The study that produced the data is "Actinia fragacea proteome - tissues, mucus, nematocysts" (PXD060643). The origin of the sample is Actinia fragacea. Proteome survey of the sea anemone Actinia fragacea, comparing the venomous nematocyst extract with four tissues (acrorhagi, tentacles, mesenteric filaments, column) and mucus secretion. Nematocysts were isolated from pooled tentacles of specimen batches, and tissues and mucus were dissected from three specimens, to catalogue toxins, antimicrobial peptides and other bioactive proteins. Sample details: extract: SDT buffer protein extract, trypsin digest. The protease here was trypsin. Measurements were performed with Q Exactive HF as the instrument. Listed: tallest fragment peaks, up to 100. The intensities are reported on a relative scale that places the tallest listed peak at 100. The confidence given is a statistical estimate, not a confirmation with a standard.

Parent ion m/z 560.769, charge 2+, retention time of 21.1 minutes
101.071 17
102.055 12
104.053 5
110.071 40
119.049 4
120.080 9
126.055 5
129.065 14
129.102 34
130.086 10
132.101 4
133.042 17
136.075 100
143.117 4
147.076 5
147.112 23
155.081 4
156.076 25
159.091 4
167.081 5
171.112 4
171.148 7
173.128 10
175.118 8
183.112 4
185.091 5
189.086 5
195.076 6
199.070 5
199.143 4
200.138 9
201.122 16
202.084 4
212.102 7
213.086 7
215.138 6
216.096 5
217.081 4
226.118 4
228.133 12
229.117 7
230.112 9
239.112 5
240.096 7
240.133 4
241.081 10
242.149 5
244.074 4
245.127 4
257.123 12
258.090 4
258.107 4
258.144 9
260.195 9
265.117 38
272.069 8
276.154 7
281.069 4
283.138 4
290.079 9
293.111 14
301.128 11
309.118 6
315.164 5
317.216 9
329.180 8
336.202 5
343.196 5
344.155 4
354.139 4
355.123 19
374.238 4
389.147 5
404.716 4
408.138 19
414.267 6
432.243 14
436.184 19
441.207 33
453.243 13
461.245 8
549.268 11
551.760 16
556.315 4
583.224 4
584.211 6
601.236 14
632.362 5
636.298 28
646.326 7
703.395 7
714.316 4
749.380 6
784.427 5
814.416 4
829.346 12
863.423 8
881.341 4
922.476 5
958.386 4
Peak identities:
101.07 → a(1)
102.06 → immonium E
129.10 → y(1)-H2O
130.09 → y(1)-NH3
133.04 → immonium C(cam)
147.11 → y(1)
230.11 → a(2)
240.10 → b(2)-H2O
241.08 → b(2)-NH3
258.11 → b(2)
258.14 → y(2)-H2O
276.15 → y(2)
315.16 → int(NLS)
344.16 → a(3)
354.14 → b(3)-H2O
355.12 → b(3)-NH3
436.18 → y(3)
549.27 → y(4)
551.76 → prec-H2O²⁺
636.30 → y(5)
749.38 → y(6)
863.42 → y(7)
Call: QENLSLC(cam)EK (confidence 99%)
Modifications: carbamidomethylation on C7
Elemental formula: C45H77N13O18S
Calculated mass: 1119.5230 Da
Bond coverage: 7 of 8
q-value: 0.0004
Protein match: LOW QUALITY PROTEIN: dynein beta chain, ciliary-like (LOC116291215, A0A6P8HER0)
Precursor neutral mass: 1119.523 Da
Specificity: one end was not made by the enzyme
Order taken from the database: Q1-E2